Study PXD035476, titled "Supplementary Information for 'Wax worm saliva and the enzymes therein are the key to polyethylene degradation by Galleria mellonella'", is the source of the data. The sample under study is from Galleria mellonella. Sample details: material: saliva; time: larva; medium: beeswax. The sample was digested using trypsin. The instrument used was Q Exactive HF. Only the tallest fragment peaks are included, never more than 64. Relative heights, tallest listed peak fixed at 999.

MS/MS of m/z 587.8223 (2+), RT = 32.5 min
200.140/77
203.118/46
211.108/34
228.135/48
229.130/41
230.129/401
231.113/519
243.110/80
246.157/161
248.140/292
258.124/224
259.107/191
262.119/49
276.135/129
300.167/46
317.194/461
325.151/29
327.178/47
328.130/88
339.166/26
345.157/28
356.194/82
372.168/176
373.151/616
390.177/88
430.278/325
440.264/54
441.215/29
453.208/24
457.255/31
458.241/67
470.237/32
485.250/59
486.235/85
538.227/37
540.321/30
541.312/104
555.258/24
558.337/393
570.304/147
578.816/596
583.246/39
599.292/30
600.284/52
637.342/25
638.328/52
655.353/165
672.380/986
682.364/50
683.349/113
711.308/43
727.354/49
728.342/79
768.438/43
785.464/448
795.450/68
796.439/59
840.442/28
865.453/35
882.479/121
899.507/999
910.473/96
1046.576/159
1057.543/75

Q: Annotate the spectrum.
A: 246.157 -> y2 +AR, 317.194 -> y3 +A, 430.278 -> y4 +I, 558.337 -> y5 +Q, 672.380 -> y6 +N, 785.464 -> y7 +L, 899.507 -> y8 +N, 1046.576 -> y9 +F, 276.135 -> b2 +QF, 390.177 -> b3 +N, 229.130 -> y2-17, 300.167 -> y3-17, 541.312 -> y5-17, 655.353 -> y6-17, 768.438 -> y7-17, 882.479 -> y8-17, 258.124 -> b2-18, 259.107 -> b2-17, 372.168 -> b3-18, 373.151 -> b3-17, 485.250 -> b4-18, 486.235 -> b4-17, 599.292 -> b5-18, 600.284 -> b5-17, 727.354 -> b6-18, 728.342 -> b6-17, 840.442 -> b7-18, 248.140 -> a2, 578.816 -> prec-18(2+), 200.140 -> int(NL-28), 228.135 -> int(NL), 243.110 -> int(NQ), 262.119 -> int(FN), 356.194 -> int(LNQ), 470.237 -> int(NLNQ)

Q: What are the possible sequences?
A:
* QFNLNQIAAR 99%

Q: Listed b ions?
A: b2 and b3.

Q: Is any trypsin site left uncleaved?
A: No missed cleavages.